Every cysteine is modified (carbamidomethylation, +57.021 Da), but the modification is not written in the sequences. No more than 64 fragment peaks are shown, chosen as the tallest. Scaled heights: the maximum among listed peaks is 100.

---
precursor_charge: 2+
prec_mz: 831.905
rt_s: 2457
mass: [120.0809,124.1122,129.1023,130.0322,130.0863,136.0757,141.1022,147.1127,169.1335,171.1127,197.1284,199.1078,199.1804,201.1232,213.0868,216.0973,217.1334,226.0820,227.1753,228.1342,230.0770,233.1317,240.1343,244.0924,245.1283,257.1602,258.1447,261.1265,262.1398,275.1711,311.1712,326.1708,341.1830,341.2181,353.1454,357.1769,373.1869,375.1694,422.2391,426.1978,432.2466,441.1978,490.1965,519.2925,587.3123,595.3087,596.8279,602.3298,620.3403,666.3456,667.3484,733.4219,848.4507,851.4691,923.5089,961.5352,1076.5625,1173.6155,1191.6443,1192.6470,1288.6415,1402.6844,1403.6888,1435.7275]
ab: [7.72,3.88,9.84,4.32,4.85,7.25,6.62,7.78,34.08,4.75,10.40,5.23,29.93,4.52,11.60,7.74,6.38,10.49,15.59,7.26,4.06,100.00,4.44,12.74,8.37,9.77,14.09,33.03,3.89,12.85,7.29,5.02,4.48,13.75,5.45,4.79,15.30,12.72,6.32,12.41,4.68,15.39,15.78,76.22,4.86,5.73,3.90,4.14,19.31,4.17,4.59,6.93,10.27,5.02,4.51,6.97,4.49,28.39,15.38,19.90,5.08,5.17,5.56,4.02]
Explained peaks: [(120.0809, "imm. F"), (129.1023, "y1-18"), (130.0863, "y1-17"), (147.1127, "y1"), (171.1127, "internal TP-28"), (197.1284, "b2-64"), (199.1078, "internal TP"), (213.0868, "internal DP"), (217.1334, "internal PF-28"), (228.1342, "internal IN"), (230.0770, "internal ND"), (233.1317, "a2"), (245.1283, "internal PF"), (257.1602, "y2-18"), (258.1447, "y2-17"), (261.1265, "b2"), (275.1711, "y2"), (311.1712, "b3-64"), (326.1708, "internal PDL"), (373.1869, "internal PFQ"), (375.1694, "b3"), (422.2391, "y3"), (426.1978, "b4-64"), (441.1978, "internal DPDL"), (490.1965, "b4"), (519.2925, "y4"), (587.3123, "y10^2"), (602.3298, "y5-18"), (620.3403, "y5"), (733.4219, "y6"), (848.4507, "y7"), (961.5352, "y8"), (1076.5625, "y9"), (1173.6155, "y10"), (1288.6415, "y11"), (1402.6844, "y12"), (1403.6888, "y12 13C")]
What it could be:
* M[Oxidation]INDPDLDITPFQK [very high]
Elemental formula: C73H115N17O25S
Calculated monoisotopic mass: 1661.7971 Da
Matched intensity: 68%
Backbone bonds with an ion: 12 of 13
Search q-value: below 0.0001
Protein: Exported protein (VSAL_II0821, B6ES89)
Taxon: Aliivibrio salmonicida
Precursor neutral mass: 1661.795 Da

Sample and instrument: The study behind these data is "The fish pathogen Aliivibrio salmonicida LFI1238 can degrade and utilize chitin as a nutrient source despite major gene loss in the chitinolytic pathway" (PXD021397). This sample is of Aliivibrio salmonicida LFI1238 origin. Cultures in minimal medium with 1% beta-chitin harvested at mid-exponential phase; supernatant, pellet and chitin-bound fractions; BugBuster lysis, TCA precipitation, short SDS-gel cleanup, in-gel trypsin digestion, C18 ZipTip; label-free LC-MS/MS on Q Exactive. Sample conditions: strain: LFI1238; medium: minimal medium with 1% beta-chitin as sole carbon source; time: mid-exponential phase. Enzyme used for proteolysis: trypsin. Spectra were recorded on Q Exactive using HCD fragmentation.